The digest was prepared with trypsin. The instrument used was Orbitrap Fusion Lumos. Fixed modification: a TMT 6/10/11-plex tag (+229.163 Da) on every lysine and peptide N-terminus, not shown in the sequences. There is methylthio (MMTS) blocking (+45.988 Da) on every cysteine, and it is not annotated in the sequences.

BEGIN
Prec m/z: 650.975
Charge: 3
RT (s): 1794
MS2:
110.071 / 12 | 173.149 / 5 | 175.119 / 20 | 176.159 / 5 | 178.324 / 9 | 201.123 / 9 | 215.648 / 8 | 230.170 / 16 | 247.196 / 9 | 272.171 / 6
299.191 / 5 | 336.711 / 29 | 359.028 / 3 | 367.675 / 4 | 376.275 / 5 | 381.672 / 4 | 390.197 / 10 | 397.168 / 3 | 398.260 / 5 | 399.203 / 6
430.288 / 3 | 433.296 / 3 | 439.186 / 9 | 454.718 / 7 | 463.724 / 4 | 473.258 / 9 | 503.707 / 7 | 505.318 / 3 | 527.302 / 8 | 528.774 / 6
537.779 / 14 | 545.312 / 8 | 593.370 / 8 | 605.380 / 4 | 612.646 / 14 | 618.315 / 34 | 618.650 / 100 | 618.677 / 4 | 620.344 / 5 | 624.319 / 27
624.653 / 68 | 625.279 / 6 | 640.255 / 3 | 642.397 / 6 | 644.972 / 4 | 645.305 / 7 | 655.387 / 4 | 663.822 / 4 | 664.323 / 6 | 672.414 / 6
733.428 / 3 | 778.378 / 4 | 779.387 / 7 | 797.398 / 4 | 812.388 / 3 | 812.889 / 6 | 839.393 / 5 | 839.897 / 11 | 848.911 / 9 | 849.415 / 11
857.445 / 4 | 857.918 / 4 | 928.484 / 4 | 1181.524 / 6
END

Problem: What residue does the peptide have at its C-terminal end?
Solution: R (arginine).

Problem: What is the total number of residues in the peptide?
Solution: It has 14 residues.

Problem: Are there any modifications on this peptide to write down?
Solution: Yes, as follows: phosphorylation on S1.

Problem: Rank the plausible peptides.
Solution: S(ph)VEHDEASDLEVRR, probability 99%

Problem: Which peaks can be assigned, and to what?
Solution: 618.315 p-H3PO4+++ | 336.711 y5++ | 175.119 y1+ | 230.170 cleaved tag | 537.779 y9++ | 110.071 H immonium | 390.197 b5-H3PO4++ | 439.186 b5++ | 473.258 y8++ | 215.648 y3++ | 527.302 b3-H3PO4+ | 645.305 p-NH3+++ | 779.387 b5-H3PO4+ | 454.718 b6-H3PO4++ | 503.707 b6++ | 528.774 y9-H2O++ | 1181.524 b9-H3PO4+ | 664.323 y11++ isotope | 672.414 y5+ | 625.279 b3+ | 398.260 b2-H3PO4+ | 857.445 y7-NH3+ | 928.484 y8-NH3+ | 663.822 y11++ | 655.387 y5-NH3+ | 381.672 b4++ | 644.972 p-H2O+++ | 640.255 b9++ | 430.288 y3+ | 397.168 b1+